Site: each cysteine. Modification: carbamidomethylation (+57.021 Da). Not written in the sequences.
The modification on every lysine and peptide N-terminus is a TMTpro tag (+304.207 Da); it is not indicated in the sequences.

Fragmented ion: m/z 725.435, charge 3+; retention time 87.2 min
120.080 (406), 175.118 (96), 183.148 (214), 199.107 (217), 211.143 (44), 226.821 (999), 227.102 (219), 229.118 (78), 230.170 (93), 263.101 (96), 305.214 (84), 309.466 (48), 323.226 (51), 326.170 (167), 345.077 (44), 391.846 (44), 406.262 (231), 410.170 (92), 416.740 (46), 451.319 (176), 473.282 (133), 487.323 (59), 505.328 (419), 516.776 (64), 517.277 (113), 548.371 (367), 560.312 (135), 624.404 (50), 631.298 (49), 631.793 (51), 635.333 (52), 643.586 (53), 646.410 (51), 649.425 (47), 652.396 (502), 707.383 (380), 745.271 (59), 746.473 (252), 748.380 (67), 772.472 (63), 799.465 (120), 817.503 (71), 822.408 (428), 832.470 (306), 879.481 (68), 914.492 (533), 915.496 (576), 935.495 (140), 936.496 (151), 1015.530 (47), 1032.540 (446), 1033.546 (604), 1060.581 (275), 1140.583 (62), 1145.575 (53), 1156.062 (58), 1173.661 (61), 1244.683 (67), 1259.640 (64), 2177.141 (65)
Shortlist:
1. LLDGEIDLAIAPTPK, 0.99
Chemical formula: C87[13C]14H170N18[15N]4O29
Calculated mass: 2173.2855 Da
Matched intensity: 17%
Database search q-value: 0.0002
Annotated peaks: tag ion (305.214), y1 (451.319), y2 (548.371), b3 (646.410), y3 (649.425), y4 (746.473), y5 (817.503), b5 (832.470), b7 (1060.581), b8 (1173.661), b9 (1244.683)
Apparently also in the isolation window: TVFFDPEPIDFSQAVR, charge 3, m/z 724.71; its peaks: y1 (175.118), y4 (473.282), b2 (505.328), y5 (560.312), b3 (652.396), y6 (707.383), b4 (799.465), y7 (822.408), b5 (914.492), y8 (935.495), y9 (1032.540), b7 (1140.583)

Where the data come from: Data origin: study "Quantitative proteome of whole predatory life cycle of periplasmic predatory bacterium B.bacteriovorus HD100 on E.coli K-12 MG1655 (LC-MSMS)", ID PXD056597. Source organism: Bdellovibrio bacteriovorus HD100. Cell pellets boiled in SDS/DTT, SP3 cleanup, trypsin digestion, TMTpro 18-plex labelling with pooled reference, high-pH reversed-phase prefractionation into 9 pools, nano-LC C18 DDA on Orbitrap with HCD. The sample: strain: HD100 and K-12 MG1655; material: cell pellet; genotype: wild type; medium: Ca/HEPES buffer. Peptides were generated by digestion with trypsin. The measurements were made on Orbitrap Fusion Lumos.